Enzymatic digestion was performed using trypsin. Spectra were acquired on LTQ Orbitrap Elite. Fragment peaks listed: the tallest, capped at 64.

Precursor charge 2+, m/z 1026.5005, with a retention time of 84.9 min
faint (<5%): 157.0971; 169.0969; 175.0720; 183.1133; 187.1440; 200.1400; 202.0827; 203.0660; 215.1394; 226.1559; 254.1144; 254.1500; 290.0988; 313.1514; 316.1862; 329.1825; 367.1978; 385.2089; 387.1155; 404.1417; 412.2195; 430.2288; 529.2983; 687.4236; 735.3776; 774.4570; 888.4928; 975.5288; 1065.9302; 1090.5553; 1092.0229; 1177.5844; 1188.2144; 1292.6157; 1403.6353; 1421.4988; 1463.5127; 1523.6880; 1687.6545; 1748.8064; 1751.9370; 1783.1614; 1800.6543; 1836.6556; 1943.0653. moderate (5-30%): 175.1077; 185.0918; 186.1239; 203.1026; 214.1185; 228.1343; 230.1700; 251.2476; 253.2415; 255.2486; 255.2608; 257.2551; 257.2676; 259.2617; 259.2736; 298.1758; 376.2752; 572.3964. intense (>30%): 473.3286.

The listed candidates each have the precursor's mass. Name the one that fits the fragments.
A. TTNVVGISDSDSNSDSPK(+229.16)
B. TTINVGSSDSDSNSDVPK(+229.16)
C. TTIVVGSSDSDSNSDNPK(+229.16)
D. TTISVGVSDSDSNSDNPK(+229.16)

Answer: B

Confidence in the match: 0.99
Peak assignments: 157.10 -> internal-VG; 175.07 -> internal-SS; 175.11 -> a2; 185.09 -> b2-H2O; 186.12 -> internal-NV-CO; 187.14 -> internal-TI-CO; 200.14 -> internal-IN-CO; 202.08 -> internal-SN; 203.07 -> internal-SD; 203.10 -> b2; 214.12 -> internal-NV; 215.14 -> internal-TI; 228.13 -> internal-IN; 230.17 -> tag ion; 290.10 -> internal-SSD; 298.18 -> b3-H2O; 316.19 -> b3; 329.18 -> internal-TIN; 376.28 -> y1; 404.14 -> internal-SDSN; 412.22 -> b4-H2O; 430.23 -> b4; 473.33 -> y2; 529.30 -> b5; 572.40 -> y3; 687.42 -> y4; 774.46 -> y5; 888.49 -> y6; 975.53 -> y7; 1090.56 -> y8; 1177.58 -> y9; 1292.62 -> y10; 1523.69 -> y13